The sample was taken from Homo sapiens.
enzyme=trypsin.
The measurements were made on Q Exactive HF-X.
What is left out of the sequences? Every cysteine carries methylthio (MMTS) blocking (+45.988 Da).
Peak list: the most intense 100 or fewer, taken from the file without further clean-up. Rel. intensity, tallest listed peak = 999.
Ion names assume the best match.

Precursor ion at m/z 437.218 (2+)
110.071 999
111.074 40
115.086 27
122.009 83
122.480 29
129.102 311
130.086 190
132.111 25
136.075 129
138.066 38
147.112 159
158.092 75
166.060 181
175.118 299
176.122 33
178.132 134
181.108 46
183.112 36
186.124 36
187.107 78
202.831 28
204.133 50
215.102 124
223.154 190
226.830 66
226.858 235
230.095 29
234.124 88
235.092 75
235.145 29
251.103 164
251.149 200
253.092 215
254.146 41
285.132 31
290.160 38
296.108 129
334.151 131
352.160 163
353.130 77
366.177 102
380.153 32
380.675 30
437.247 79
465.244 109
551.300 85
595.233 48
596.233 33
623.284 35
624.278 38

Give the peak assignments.
110.071 [imm. H] | 111.074 [imm. H 13C] | 129.102 [y1-H2O] | 130.086 [y1-NH3] | 147.112 [y1] | 223.154 [a2] | 251.149 [b2] | 296.108 [y2] | 352.160 [int HDV] | 366.177 [b3] | 380.675 [y6++] | 437.247 [a4] | 465.244 [b4] | 623.284 [y5]

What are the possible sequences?
1. IHDVLCK - almost certain

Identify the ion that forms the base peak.
The peak at m/z 110.071 is the ion imm. H, which here means the immonium ion of histidine.